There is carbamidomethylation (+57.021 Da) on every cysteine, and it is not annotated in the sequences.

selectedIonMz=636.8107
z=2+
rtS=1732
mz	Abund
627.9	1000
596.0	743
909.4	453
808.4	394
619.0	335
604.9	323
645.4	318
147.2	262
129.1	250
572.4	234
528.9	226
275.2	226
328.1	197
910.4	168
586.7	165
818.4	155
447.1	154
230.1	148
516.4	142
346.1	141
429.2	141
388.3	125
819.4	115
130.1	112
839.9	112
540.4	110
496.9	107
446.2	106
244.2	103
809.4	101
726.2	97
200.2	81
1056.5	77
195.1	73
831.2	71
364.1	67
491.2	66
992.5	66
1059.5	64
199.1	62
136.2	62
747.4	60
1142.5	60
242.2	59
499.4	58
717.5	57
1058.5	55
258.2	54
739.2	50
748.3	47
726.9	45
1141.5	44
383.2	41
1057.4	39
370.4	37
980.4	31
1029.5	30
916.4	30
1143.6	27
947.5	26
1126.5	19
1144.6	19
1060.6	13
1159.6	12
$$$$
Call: ESM(+15.99)TYEQLKK
Estimated confidence: very high
Modified residues: oxidation on M3 | Molecular formula: C54H89N13O20S | Precursor mass error: +0.1 ppm | Cleavages seen: 9 of 9 | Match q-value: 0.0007 | Precursor neutral mass: 1271.607 Da | Termini: one end was not made by the enzyme
Fragment ions: [(627.9, "precursor-H2O^2+"), (909.4, "y7"), (808.4, "y6"), (645.4, "y5"), (147.2, "y1"), (129.1, "y1-H2O"), (572.4, "y9^2+"), (528.9, "y8^2+"), (275.2, "y2"), (910.4, "y7 M+1"), (447.1, "b4-H2O"), (516.4, "y4"), (346.1, "b3-H2O"), (388.3, "y3"), (446.2, "y7-H2O^2+"), (809.4, "y6 M+1"), (1056.5, "y8"), (364.1, "b3"), (199.1, "b2-H2O"), (136.2, "imm(Y)"), (499.4, "y4-NH3"), (258.2, "y2-NH3"), (739.2, "b6-H2O"), (1057.4, "y8 M+1"), (370.4, "y3-H2O"), (980.4, "b8-H2O")]

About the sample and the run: This one is from Danio rerio. Sample details: material: extracellular vesicles. The proteins were cleaved with trypsin. The measurements used LTQ Orbitrap as the mass spectrometer and HCD for fragmentation. Fragment tolerance: 0.5 m/z.